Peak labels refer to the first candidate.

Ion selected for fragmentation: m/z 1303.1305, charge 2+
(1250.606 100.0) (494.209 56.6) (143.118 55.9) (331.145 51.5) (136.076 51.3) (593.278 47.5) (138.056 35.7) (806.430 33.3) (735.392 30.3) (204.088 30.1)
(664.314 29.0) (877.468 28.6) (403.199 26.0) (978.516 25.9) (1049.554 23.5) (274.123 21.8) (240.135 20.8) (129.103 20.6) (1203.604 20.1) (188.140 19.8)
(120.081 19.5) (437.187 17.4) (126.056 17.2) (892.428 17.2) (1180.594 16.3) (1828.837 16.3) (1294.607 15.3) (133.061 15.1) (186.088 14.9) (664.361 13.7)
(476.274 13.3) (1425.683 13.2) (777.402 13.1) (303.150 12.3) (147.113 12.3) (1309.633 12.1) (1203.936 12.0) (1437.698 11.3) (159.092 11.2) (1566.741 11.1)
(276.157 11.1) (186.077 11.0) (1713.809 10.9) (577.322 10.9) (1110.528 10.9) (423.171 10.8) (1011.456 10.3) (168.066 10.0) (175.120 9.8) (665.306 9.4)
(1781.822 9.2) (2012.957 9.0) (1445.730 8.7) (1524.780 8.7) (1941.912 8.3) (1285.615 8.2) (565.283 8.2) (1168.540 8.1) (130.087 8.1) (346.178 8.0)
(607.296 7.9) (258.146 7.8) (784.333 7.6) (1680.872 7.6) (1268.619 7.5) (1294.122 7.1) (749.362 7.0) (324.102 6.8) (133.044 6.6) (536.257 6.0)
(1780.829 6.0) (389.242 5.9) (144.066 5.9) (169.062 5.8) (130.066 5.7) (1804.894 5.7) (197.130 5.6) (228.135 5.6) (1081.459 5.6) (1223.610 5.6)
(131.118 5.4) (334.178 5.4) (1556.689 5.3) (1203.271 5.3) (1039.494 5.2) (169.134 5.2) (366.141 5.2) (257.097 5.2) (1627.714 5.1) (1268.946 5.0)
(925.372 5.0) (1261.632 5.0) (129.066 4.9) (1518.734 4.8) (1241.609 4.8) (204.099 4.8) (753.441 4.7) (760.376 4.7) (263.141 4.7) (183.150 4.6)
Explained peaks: y1 +K (147.113), y2 +E (276.157), y3 +L (389.242), y4 +S (476.274), y5 +T (577.322), y7 +AS (735.392), y8 +A (806.430), y9 +A (877.468), y10 +T (978.516), y11 +A (1049.554), y12 +M (1180.594), y13 +E (1309.633), y14 +Q (1437.698), y15 +E (1566.741), y16 +F (1713.809), y17 +D (1828.837), y18 +L (1941.912), y19 +A (2012.957), b2 +(+57.02)-LC(+57.02) (331.145), b3 +Y (494.209), b4 +V (593.278), b5 +A (664.314), b6 +L (777.402), b7 +D (892.428), b8 +F (1039.494), b9 +E (1168.540), b12 +QEM (1556.689), b13 +A (1627.714), y1-H2O (129.103), y1-NH3 (130.087), y2-H2O (258.146), a1 (143.118), a2 (303.150), a4 (565.283), prec-H2O++ (1294.122), prec-NH3++ (1294.607), int. YV (263.141), int. C(+57.02)Y (324.102), int. YVA (334.178), int. C(+57.02)YV (423.171), immonium F (120.081), immonium C(cam) (133.044), immonium Y (136.076)
Putative peptide: (+57.02)-LC(+57.02)YVALDFEQEMATAAASTSLEK - 70%
Measured neutral mass: 2604.246 Da

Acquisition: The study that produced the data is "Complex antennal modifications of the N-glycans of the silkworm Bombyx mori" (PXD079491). Species sampled: Bombyx mori. Conditions of this sample: extract: HILIC glycopeptide enrichment, trypsin in-solution digest. Proteins were cut into peptides with trypsin. Acquired on Q Exactive HF with HCD.